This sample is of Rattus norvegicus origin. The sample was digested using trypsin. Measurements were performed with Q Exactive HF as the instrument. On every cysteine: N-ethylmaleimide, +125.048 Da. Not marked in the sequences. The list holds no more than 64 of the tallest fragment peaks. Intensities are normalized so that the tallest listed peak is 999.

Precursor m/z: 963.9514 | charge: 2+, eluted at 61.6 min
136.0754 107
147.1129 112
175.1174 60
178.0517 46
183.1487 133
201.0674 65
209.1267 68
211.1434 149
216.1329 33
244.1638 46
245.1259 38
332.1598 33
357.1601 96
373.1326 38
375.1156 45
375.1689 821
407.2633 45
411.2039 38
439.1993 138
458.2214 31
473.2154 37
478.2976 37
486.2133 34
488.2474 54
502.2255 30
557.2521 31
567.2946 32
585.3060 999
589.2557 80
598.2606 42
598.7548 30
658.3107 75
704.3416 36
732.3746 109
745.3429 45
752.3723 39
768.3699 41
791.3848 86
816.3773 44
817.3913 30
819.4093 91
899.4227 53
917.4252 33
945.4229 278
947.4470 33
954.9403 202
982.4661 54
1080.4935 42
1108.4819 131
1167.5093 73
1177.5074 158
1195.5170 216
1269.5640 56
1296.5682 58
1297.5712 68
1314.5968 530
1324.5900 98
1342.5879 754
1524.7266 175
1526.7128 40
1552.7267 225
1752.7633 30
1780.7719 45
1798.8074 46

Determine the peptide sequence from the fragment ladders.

The precursor at m/z 963.9514 with charge 2+ has a neutral mass of 1925.888 Da.

For the y series, read from the C-terminus and start from water plus a proton (19.018):
y1 147.1129: +128.0951 = K
y2 375.1689: +228.0560 = C(+125.05)
y3 488.2474: +113.0785 = L/I
y4 585.3060: +97.0586 = P
y5 732.3746: +147.0686 = F
y6 819.4093: +87.0347 = S
y7 982.4661: +163.0568 = Y
y ion 1269.5640: +287.0979 = residues not identified by this step
How far from the last y ion to MH+? 657.33 = residues not identified by this step

Start at 1.007 (a proton) and follow the b series from the N-terminus:
b ion 502.2255: +501.2182 = residues not identified by this step
b ion 658.3107: +156.0852 = a gap that fits R, or G + V (order open)
b ion 745.3429: +87.0322 = S
b ion 816.3773: +71.0344 = A
b ion 945.4229: +129.0456 = E
b ion 1108.4819: +163.0590 = Y
b ion 1195.5170: +87.0351 = S
b ion 1342.5879: +147.0709 = F
b ion 1552.7267: +210.1388 = a gap that fits L/I + P (order open)
b ion 1780.7719: +228.0452 = C(+125.05)
Going from the last b ion to the whole peptide (MH+ minus water): 128.11 = K

Reading, N- to C-terminus: [501.2182 Da][156.0852 Da]SAEYSFPLCK (unresolved stretches are given as masses). Any L could be I.

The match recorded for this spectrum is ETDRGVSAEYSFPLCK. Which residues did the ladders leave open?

ETDR accounts for the 501.2182 gap (calc. 501.218).
GV accounts for the 156.0852 gap (calc. 156.090).
The peptide's calculated mass is 1925.883 Da.

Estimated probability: 0.99
Fragment annotation: {"585.31": "y_4", "375.17": "y_2", "1342.59": "b_12", "1314.60": "a_12", "945.42": "b_9", "1552.73": "b_14", "1195.52": "b_11", "954.94": "precursor-H2O²⁺", "1524.73": "a_14", "1177.51": "b_11-H2O", "211.14": "int PL", "439.20": "int PLC", "183.15": "int PL-CO", "1108.48": "b_10", "147.11": "y_1", "732.37": "y_5", "136.08": "immonium Y", "1324.59": "b_12-H2O", "357.16": "y_2-H2O", "819.41": "y_6", "791.38": "y_13²⁺", "589.26": "b_11-H2O²⁺", "658.31": "b_6", "1269.56": "y_10", "488.25": "y_3", "982.47": "y_7", "899.42": "y_15²⁺", "745.34": "b_7", "1780.77": "b_15", "816.38": "b_8", "1080.49": "a_10", "598.26": "b_11²⁺", "245.13": "int FP", "473.22": "b_9²⁺", "704.34": "y_12-H2O²⁺", "332.16": "int SFP", "917.43": "a_9", "567.29": "y_4-H2O", "502.23": "b_4"}